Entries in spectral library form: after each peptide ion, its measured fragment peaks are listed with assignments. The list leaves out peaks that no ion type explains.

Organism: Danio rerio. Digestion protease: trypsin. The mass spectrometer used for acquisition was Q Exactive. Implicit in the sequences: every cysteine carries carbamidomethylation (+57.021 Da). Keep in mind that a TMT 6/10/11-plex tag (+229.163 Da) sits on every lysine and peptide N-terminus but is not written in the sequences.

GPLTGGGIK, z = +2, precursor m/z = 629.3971
230.170; 100 [tag ion]
259.197; 6 [a_1]
287.192; 19 [b_1]
376.276; 26 [y_1]
384.245; 1 [b_2]
469.334; 12 [a_3]
489.363; 3 [y_2]
497.328; 6 [b_3]
546.383; 4 [y_3]
570.384; 5 [a_4]
598.379; 9 [b_4]
603.403; 8 [y_4]
655.399; 3 [b_5]
660.424; 17 [y_5]
712.419; 4 [b_6]
761.470; 13 [y_6]
769.440; 9 [b_7]
854.532; 6 [a_8]
882.529; 4 [b_8]
971.611; 9 [y_8]
Certainty: confident, 99%

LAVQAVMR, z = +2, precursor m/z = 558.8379
101.071; 5 [immonium Q]
112.087; 8 [immonium R-NH3]
158.093; 8 [y_1-NH3]
175.119; 37 [y_1]
230.170; 100 [tag ion]
289.133; 7 [y_2-NH3]
315.260; 7 [a_1]
343.255; 14 [b_1]
414.292; 17 [b_2]
513.361; 17 [b_3]
641.417; 20 [b_4]
712.458; 6 [b_5]
774.428; 6 [y_7]
Certainty: confident, 99%